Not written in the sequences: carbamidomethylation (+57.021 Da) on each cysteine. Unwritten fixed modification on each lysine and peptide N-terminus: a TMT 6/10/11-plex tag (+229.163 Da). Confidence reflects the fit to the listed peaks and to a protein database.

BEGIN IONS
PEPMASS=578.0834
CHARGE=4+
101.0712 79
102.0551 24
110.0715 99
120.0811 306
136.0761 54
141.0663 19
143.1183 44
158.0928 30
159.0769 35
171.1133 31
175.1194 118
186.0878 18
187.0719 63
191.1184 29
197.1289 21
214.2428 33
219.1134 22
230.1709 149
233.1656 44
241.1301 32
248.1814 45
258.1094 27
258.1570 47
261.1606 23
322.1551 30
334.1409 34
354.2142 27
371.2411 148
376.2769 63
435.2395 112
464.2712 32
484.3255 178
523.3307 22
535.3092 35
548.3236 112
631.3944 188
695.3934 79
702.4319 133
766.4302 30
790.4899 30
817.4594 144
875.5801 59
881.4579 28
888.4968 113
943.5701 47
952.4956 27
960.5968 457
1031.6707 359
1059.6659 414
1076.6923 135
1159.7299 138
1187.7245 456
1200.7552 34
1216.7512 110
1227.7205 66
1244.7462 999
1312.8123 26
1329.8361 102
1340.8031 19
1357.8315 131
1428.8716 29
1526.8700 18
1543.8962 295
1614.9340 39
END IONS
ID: HRPIGIGVQGLADAFILM[Oxidation]R, near certain
Bonds covered: 14 of 18
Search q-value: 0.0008
Protein match: Ribonucleoside-diphosphate reductase large subunit (RRM1, P23921)
Protein's organism: Homo sapiens
Precursor neutral mass: 2308.304 Da
Order not fixed by the main ion series: H1-R2, P3-G5, I6-G7
What each peak is: 1244.7462 -> b10, 960.5968 -> b7, 1187.7245 -> b9, 1059.6659 -> b8, 1031.6707 -> a8, 120.0811 -> imm(F), 1543.8962 -> b13, 631.3944 -> y5-CH4SO, 484.3255 -> y4-CH4SO, 230.1709 -> tag ion, 371.2411 -> y3-CH4SO, 817.4594 -> y7-CH4SO, 1159.7299 -> a9, 702.4319 -> y6-CH4SO, 1357.8315 -> b11, 175.1194 -> y1, 888.4968 -> y8-CH4SO, 435.2395 -> y3, 548.3236 -> y4, 1216.7512 -> a10, 1329.8361 -> a11, 110.0715 -> imm(H), 695.3934 -> y5, 101.0712 -> imm(Q), 1227.7205 -> b10-NH3, 187.0719 -> internal AD, 943.5701 -> b7-NH3, 258.1570 -> y2-CH4SO, 233.1656 -> internal FI-CO, 143.1183 -> internal IG-CO, 1614.9340 -> b14, 159.0769 -> internal AD-CO, 334.1409 -> internal DAF, 171.1133 -> internal IG, 322.1551 -> y2, 766.4302 -> y6, 790.4899 -> b5, 158.0928 -> y1-NH3, 1428.8716 -> b12, 191.1184 -> internal AF-CO, 881.4579 -> y7, 258.1094 -> internal ADA, 952.4956 -> y8, 261.1606 -> internal FI, 219.1134 -> internal AF, 523.3307 -> b2, 1340.8031 -> b11-NH3, 186.0878 -> internal QG, 1526.8700 -> b13-NH3

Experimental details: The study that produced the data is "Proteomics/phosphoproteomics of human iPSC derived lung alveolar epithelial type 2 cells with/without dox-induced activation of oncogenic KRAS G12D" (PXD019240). The sample analysed here came from Homo sapiens. Sample details: strain: iPSC line with NKX2-1 GFP and SFTPC tdTomato reporters; material: iPSC-derived alveolar epithelial type 2 cells; genotype: doxycycline-inducible KRAS G12D in AAVS1; extract: whole proteome; tmt mix: doxycycline vs vehicle. Protease used: trypsin. Measured on Q Exactive HF-X. The peak lists were processed by MaxQuant, which moves fragments of known charge to their 1+ m/z.